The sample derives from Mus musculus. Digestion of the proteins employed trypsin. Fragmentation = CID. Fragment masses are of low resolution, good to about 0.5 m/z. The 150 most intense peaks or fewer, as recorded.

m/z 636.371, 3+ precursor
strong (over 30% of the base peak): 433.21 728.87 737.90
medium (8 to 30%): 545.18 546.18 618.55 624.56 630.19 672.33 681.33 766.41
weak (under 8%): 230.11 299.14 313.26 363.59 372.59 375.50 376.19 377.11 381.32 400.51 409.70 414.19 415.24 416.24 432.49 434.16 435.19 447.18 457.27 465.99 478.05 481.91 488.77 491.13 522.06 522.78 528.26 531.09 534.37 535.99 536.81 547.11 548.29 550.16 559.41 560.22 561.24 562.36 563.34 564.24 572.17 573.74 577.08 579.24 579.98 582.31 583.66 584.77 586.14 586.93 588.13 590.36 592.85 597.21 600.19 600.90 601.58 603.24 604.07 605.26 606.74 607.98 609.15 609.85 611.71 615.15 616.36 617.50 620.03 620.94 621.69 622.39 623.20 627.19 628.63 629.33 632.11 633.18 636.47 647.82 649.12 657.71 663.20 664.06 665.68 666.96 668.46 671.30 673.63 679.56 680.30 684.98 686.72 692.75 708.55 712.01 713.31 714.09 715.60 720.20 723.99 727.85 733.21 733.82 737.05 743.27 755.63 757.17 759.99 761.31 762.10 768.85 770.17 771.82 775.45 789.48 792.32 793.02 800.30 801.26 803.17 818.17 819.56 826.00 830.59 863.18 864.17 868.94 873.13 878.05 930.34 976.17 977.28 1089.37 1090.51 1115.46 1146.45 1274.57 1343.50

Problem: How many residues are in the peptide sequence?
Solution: Residues: 13.

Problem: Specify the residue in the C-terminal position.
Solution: K, that is, lysine.

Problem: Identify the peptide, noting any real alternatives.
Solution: (+229.16)-LNQYDLLGQSIGK(+229.16) (confident)

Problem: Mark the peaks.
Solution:
376.19 y_1
377.11 y_1 13C
433.21 y_2
434.16 y_2 13C
488.77 b_6^2
545.18 b_7^2
573.74 b_8^2
630.19 parent-H2O^3
633.18 y_4
672.33 b_10-H2O^2
681.33 b_10^2
728.87 b_11-H2O^2
737.90 b_11^2
766.41 b_12^2
976.17 b_6
977.28 b_6 13C

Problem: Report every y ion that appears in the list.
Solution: y1, y2 and y4.

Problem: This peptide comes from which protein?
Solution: Gamma-aminobutyric acid receptor subunit alpha-2 (Gabra2, P26048), residues 215 to 227 (other genes whose proteins hold it: 1).